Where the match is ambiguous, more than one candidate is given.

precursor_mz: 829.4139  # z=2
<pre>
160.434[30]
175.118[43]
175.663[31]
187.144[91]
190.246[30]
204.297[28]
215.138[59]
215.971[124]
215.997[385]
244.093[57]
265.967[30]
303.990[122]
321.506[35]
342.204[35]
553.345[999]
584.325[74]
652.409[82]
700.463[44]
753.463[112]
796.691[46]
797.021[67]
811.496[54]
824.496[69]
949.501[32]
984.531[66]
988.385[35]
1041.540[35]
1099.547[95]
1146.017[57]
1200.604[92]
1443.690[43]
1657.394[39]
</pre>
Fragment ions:
- y1 +R, 175.118
- y5, 553.345
- y6 +V, 652.409
- y7 +T, 753.463
- y8 +A, 824.496
- y9 +C(cam), 984.531
- y10 +D, 1099.547
- y11 +T, 1200.604
- y13 +NE, 1443.690
- b2 +TL, 215.138
- a2, 187.144
- int NE, 244.093
Proposed sequence: TLNETDC(cam)ATVPPAIR
Conf.: confident
Other candidates: none
Modified residues: carbamidomethylation on C7 | Molecular formula: C69H116N20O25S | Precursor mass error: -0.5 ppm | Explained intensity: 58% | Bond coverage: 9 of 14 | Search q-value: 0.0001 | Protein match: Succinate dehydrogenase [ubiquinone] flavoprotein subunit, mitochondrial (SDHA, Q2HJI1) | Position in protein: 662-676 | Order not fixed by the main ion series: T1-L2, N3-E4, P11-I14

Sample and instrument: Sampled organism(s): Bos taurus. The sample: material: hypothalamic arcuate nucleus. The peptides result from digestion with trypsin. The mass spectrometer used was Q Exactive HF, with HCD as the fragmentation method.